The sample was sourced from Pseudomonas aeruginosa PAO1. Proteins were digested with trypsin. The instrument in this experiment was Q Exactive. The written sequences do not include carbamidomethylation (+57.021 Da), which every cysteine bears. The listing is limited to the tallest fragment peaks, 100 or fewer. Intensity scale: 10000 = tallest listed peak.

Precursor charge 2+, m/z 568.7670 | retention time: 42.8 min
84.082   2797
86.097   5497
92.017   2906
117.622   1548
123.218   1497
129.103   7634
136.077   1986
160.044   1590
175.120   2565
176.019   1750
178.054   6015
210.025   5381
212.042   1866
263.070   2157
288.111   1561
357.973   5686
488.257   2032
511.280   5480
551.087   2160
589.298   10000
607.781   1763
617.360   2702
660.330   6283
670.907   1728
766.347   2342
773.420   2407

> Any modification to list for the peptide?
Yes: oxidation on M1.

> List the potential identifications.
1. M(+15.99)DTLAPESTR | 0.99

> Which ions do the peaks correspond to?
  175.120 y1
  589.298 y5
  660.330 y6
  773.420 y7
  263.070 b2
  86.097 Imm-L/I